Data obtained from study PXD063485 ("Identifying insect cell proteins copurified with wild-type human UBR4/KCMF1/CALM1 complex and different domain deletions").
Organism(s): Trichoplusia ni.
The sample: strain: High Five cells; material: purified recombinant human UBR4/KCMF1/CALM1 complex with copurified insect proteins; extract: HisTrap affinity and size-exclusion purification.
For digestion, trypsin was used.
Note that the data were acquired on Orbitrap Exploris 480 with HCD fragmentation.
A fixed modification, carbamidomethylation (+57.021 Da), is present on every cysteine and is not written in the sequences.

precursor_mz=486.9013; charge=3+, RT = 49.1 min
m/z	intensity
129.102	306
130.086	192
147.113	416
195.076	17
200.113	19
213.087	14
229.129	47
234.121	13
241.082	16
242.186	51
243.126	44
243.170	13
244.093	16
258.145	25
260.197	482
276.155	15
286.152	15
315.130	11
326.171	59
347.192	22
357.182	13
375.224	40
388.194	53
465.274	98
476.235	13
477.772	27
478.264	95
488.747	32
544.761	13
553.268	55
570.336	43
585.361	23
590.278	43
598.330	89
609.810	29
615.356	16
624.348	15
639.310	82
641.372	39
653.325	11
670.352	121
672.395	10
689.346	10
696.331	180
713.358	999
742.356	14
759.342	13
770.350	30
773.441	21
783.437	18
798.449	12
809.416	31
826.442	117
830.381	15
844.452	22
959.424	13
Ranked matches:
- EE[-18.0106]IERMVNEAEK [toss-up]
- E[-18.0106]EIERMVNEAEK [toss-up]
Localization is not certain.
Measured neutral mass: 1457.682 Da
Ions assigned (first sequence): 147.11: y1, 276.16: y2, 347.19: y3, 476.24: y4, 590.28: y5, 689.35: y6, 488.75: y8^2, 553.27: y9^2, 609.81: y10^2, 241.08: b2, 639.31: b5, 770.35: b6, 129.10: y1-H2O, 130.09: y1-NH3, 258.15: y2-H2O, 544.76: y9-NH3^2, 213.09: a2, 326.17: a3, 742.36: a6, 315.13: internal-NEA